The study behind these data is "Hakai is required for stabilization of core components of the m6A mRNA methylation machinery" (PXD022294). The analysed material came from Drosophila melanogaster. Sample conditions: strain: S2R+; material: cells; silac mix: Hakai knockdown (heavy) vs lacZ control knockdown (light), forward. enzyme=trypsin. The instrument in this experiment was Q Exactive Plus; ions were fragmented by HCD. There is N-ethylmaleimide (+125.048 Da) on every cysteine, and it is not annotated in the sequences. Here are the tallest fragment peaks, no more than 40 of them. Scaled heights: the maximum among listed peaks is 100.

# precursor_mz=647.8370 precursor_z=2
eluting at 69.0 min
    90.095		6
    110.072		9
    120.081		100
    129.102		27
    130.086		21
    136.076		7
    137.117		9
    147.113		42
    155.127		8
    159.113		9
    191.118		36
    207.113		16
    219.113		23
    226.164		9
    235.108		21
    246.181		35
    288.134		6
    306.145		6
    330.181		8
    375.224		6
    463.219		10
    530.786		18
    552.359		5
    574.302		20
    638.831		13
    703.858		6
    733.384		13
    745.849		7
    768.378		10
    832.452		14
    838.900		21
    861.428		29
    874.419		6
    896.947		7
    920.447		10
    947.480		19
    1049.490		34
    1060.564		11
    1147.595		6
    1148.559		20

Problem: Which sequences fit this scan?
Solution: FSLDVSRDEVK
Conf.: 99%
Alternative assignments: none

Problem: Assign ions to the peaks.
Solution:
* 120.08 = Imm-F
* 129.10 = y1-H2O
* 130.09 = y1-NH3
* 147.11 = y1
* 207.11 = a2
* 235.11 = b2
* 246.18 = y2
* 330.18 = b3-H2O
* 375.22 = y3
* 463.22 = b4
* 530.79 = y9++
* 574.30 = y10++
* 638.83 = prec-H2O++
* 733.38 = y6
* 832.45 = y7
* 920.45 = b8
* 947.48 = y8
* 1049.49 = b9
* 1060.56 = y9
* 1147.60 = y10
* 1148.56 = b10